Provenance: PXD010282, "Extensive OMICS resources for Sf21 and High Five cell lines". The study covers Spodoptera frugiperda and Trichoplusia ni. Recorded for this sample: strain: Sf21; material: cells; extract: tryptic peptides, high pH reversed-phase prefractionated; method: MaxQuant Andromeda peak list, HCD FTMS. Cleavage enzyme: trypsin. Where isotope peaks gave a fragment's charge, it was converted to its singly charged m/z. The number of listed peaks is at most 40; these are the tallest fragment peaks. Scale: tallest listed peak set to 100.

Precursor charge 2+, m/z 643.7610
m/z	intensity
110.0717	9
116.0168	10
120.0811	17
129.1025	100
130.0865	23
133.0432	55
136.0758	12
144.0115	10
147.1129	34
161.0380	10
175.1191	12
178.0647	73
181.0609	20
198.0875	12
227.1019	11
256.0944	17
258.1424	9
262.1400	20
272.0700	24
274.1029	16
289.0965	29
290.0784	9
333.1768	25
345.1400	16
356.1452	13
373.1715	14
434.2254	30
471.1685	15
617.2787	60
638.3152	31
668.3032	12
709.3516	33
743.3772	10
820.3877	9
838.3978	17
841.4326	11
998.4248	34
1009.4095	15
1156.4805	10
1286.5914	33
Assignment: C[Carbamidomethyl]QC[Carbamidomethyl]EAGFTGEK, probability 0.99
Modifications: carbamidomethylation on C1 and carbamidomethylation on C3
Elemental formula: C51H79N15O20S2
Monoisotopic mass: 1285.5067 Da
Error: +0.6 ppm
Intensity explained: 52%
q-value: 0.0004
Neutral mass: 1285.507 Da
Order not shown by the fragments: C1-Q2, G6-F7, G9-E10
Ion assignments:
ion	m/z
immonium F	120.0811
y1-H2O	129.1025
y1-NH3	130.0865
a1	133.0432
y1	147.1129
y2-H2O	258.1424
b2-NH3	272.0700
b2	289.0965
C[Carbamidomethyl]E internal	290.0784
y3	333.1768
y4	434.2254
y6	638.3152
y7	709.3516
y8-H2O	820.3877
y8	838.3978
y9	998.4248